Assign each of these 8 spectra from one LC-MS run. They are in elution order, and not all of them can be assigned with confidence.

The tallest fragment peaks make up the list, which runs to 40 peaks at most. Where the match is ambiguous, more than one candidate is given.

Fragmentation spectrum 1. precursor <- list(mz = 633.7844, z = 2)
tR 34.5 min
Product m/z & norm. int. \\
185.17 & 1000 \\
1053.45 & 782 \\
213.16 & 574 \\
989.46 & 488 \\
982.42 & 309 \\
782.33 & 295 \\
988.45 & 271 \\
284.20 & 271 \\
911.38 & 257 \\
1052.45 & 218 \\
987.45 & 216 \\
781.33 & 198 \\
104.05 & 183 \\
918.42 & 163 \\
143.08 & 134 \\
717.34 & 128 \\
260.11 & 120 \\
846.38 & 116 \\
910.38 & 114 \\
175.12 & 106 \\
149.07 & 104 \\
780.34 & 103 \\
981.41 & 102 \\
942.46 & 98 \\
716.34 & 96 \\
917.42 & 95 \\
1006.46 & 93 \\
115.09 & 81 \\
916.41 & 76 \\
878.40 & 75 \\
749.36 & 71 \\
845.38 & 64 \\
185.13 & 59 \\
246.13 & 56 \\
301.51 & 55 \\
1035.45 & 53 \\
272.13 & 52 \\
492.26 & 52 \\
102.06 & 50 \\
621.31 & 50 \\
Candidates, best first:
  MQQEQEGM(+15.99)LR isolated at M+1, probability 0.99
Interpreted peaks: 102.06 [imm E]; 104.05 [imm M]; 175.12 [y1]; 260.11 [b2]; 492.26 [y4]; 621.31 [y5]; 749.36 [y6]; 878.40 [y7]; 942.46 [y8-CH4SO]; 988.45 [y8-H2O]; 989.46 [y8-NH3]; 1006.46 [y8]

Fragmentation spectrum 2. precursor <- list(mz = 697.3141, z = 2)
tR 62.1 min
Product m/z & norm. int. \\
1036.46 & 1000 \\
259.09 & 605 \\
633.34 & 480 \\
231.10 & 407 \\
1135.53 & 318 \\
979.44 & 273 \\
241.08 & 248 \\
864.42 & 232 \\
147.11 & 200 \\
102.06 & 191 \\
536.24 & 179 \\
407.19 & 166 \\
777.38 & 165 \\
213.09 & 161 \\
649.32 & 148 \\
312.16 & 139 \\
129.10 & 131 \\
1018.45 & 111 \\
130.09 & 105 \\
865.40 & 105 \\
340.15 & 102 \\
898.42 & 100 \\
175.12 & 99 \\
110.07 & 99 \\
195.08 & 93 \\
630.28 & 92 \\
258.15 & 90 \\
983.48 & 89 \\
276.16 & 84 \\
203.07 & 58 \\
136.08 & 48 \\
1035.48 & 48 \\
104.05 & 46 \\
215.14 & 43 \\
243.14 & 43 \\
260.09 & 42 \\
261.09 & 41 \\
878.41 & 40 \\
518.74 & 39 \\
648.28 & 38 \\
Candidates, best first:
  EEVGN(+0.98)SQLEMEK, probability 0.95
Interpreted peaks: 102.06 [a1]; 104.05 [imm M]; 129.10 [y1-H2O]; 130.09 [y1-NH3]; 147.11 [y1]; 203.07 [int(N(+0.98)S)]; 215.14 [int(LE-CO)]; 231.10 [a2]; 241.08 [b2-H2O]; 243.14 [int(LE)]; 258.15 [y2-H2O]; 259.09 [b2]; 261.09 [int(EM)]; 276.16 [y2]; 340.15 [b3-H2O]; 407.19 [y3]; 518.74 [y9^2]; 536.24 [y4]; 649.32 [y5]; 777.38 [y6]; 864.42 [y7]; 979.44 [y8]; 1018.45 [y9-H2O]; 1036.46 [y9]; 1135.53 [y10]

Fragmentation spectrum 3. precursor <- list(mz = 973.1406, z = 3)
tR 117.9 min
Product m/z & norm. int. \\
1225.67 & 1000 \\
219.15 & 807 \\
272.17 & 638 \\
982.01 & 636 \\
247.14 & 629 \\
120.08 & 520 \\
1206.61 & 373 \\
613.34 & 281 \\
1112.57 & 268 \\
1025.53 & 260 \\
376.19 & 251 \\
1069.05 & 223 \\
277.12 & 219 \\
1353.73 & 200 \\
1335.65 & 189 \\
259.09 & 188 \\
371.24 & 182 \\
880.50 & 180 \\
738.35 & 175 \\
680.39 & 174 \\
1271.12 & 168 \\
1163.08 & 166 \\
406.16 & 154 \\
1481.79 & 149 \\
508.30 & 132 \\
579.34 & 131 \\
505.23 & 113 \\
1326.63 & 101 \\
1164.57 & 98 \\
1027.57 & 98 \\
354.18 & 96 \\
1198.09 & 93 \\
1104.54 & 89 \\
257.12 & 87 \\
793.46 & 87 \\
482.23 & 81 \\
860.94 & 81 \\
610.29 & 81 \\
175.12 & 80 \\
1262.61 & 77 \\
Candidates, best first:
  VFEESTSSSPQQQQQPTFSLTAHVPR isolated at M+1, probability 0.99
Interpreted peaks: 120.08 [imm F]; 175.12 [y1]; 219.15 [a2]; 247.14 [b2]; 257.12 [int(QQ)]; 259.09 [int(EE)]; 272.17 [y2]; 277.12 [int(FE)]; 354.18 [int(PQQ)]; 371.24 [y3]; 376.19 [b3]; 406.16 [int(FEE)]; 482.23 [int(PQQQ)]; 505.23 [b4]; 508.30 [y4]; 579.34 [y5]; 610.29 [int(PQQQQ)]; 613.34 [y11^2]; 680.39 [y6]; 738.35 [int(PQQQQQ)]; 793.46 [y7]; 860.94 [y15-NH3^2]; 880.50 [y8]; 982.01 [y17^2]; 1025.53 [y18^2]; 1027.57 [y9]; 1069.05 [y19^2]; 1112.57 [y20^2]; 1163.08 [y21^2]; 1198.09 [y22-NH3^2]; 1206.61 [y22^2]; 1225.67 [y11]; 1262.61 [y23-NH3^2]; 1271.12 [y23^2]; 1326.63 [y24-H2O^2]; 1335.65 [y24^2]; 1353.73 [y12]; 1481.79 [y13]

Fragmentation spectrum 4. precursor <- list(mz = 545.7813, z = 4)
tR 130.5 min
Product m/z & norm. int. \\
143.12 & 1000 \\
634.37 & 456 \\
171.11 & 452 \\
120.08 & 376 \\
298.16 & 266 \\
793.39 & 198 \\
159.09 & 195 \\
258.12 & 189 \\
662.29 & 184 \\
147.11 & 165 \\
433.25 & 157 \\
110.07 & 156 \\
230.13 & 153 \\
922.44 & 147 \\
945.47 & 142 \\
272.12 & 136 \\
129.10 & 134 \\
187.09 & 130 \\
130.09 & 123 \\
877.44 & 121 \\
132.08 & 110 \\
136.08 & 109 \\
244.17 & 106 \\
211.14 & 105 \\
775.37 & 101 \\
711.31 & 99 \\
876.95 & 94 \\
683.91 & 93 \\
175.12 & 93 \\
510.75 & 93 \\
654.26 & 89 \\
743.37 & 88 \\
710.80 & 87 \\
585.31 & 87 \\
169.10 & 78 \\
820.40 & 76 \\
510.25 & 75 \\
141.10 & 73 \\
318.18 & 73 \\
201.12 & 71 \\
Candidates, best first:
  GLAWLDEHTLVTTSHDASVK, probability 0.90
Interpreted peaks: 110.07 [imm H]; 129.10 [y1-H2O]; 130.09 [y1-NH3]; 143.12 [a2]; 147.11 [y1]; 159.09 [imm W]; 171.11 [b2]; 743.37 [y7]; 820.40 [y15^2]; 876.95 [y16^2]; 877.44 [y16^2 13C]; 922.44 [b8]; 945.47 [y9]

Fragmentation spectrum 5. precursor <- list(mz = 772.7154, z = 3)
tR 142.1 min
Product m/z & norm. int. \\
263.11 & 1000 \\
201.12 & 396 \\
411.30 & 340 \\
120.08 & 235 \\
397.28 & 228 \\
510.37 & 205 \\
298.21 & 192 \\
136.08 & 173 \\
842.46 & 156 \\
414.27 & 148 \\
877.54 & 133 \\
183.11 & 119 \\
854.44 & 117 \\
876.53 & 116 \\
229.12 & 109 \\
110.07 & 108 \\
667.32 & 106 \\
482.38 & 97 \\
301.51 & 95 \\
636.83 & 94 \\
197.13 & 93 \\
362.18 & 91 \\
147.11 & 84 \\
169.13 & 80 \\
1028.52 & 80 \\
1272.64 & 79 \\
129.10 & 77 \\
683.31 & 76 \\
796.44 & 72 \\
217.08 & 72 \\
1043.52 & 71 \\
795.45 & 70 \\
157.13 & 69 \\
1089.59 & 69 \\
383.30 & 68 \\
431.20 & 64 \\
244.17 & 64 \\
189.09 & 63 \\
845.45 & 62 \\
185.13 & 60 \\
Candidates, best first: unidentified

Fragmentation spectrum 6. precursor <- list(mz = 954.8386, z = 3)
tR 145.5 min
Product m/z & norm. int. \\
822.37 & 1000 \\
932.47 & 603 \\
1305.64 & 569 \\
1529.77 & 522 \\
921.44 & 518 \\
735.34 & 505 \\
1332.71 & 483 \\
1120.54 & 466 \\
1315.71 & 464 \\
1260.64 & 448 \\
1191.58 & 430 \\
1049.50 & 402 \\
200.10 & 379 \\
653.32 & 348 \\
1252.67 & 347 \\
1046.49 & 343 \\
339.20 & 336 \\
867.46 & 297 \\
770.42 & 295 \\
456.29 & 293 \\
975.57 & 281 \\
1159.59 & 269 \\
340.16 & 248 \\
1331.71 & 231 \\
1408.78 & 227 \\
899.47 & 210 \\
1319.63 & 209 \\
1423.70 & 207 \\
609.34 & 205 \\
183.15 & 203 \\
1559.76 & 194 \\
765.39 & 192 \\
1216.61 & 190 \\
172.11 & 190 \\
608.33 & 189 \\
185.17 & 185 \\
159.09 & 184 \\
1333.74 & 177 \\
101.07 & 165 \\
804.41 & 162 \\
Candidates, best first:
  QASAPITVSHLQVPIQAAQVSPYNEGR isolated at M+1, probability 0.90
Interpreted peaks: 101.07 [a1]; 172.11 [a2]; 200.10 [b2]; 339.20 [int(PIQ)]; 340.16 [b4-H2O]; 608.33 [b12-H2O^2]; 609.34 [int(PIQAAQ)]; 735.34 [y6]; 765.39 [y14^2]; 822.37 [y7]; 921.44 [y8]; 1049.50 [y9]; 1120.54 [y10]; 1191.58 [y11]; 1252.67 [y23^2]; 1319.63 [y12]; 1331.71 [y25^2]; 1529.77 [y14]

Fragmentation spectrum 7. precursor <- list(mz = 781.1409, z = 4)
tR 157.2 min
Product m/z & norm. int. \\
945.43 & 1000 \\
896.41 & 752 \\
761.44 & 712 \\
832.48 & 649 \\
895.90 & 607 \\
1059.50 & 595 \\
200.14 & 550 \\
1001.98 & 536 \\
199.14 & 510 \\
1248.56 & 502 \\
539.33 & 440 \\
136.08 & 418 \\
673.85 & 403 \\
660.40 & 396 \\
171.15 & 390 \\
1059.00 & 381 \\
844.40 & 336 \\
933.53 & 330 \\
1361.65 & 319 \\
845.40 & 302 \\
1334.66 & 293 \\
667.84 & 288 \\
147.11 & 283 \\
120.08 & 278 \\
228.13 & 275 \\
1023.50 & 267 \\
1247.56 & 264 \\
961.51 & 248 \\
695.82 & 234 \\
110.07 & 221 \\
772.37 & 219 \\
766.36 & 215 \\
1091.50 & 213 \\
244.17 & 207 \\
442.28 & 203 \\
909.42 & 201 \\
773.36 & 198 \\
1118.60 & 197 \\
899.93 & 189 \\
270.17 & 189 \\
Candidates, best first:
  LWGDHGQEALESAHVC(+57.02)VINATATGTEILK isolated at M+1, probability 0.90
Interpreted peaks: 110.07 [imm H]; 147.11 [y1]; 660.40 [y6]; 761.44 [y7]; 766.36 [b14^2]; 832.48 [y8]; 895.90 [b16^2]; 896.41 [b16^2 13C]; 933.53 [y9]; 945.43 [b17^2]; 1001.98 [b18^2]; 1059.00 [b19^2]; 1059.50 [b19^2 13C]; 1118.60 [y11]

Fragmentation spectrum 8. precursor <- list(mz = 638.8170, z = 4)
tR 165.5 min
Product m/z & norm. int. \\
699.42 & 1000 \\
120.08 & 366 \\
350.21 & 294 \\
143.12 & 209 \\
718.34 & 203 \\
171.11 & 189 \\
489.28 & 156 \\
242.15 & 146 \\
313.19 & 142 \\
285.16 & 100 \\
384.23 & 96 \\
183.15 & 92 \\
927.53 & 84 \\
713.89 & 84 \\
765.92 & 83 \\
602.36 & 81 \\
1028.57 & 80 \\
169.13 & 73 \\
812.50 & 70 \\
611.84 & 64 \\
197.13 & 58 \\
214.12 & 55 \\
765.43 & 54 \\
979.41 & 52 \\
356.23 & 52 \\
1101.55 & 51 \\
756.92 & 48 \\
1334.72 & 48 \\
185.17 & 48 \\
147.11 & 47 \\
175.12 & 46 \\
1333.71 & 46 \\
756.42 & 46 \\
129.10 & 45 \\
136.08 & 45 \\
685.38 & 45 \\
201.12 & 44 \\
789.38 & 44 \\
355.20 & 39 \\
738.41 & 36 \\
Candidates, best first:
  KN(+0.98)NFSDTGNFGFGIQEHIDLGIK, probability 0.20
  KNN(+0.98)FSDTGNFGFGIQEHIDLGIK, probability 0.20
  KNNFSDTGN(+0.98)FGFGIQEHIDLGIK, probability 0.15
Interpreted peaks for the first candidate: 120.08 [imm F]; 129.10 [y1-H2O]; 147.11 [y1]; 611.84 [y11^2]; 685.38 [y12^2]; 713.89 [y13^2]; 979.41 [b9]

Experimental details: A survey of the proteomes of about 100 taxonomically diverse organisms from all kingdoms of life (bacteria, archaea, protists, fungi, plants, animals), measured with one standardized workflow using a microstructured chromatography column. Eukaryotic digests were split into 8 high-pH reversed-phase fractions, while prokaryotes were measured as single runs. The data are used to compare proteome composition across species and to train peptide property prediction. Recorded for this sample: organism: Gallus gallus; fraction: high-pH fraction 7. The protease here was trypsin. Spectra were acquired by HCD fragmentation; the instrument was Q Exactive.